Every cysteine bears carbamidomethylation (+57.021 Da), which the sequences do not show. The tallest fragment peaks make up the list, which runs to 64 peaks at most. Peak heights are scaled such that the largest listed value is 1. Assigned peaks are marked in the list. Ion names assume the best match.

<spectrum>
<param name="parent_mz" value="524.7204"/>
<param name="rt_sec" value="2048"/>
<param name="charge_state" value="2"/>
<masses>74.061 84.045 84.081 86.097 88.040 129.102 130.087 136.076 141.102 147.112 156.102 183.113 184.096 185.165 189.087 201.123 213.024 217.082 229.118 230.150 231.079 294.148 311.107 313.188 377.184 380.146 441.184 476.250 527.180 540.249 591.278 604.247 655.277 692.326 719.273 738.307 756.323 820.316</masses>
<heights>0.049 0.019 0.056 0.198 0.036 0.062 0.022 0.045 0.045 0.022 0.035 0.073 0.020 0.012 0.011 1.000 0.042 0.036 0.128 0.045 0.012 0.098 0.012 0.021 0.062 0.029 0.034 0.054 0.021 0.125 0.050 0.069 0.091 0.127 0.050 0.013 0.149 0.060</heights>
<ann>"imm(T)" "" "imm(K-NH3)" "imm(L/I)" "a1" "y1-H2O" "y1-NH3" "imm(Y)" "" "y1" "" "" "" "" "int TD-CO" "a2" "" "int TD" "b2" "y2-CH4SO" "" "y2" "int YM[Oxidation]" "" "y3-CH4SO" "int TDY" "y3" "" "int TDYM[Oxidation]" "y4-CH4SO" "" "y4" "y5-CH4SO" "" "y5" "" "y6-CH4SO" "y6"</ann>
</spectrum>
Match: DLTDYM[Oxidation]M[Oxidation]K
Posterior probability: 99%
Molecular formula: C43H69N9O17S2; Calculated monoisotopic mass: 1047.4253 Da; Precursor mass error: +0.9 ppm; Matched intensity: 83%; Precursor neutral mass: 1047.426 Da

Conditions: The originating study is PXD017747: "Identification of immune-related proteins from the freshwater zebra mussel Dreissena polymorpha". In terms of species, the sample is from Dreissena polymorpha. Digestion protease: trypsin. Mass spectrometer: Q Exactive HF.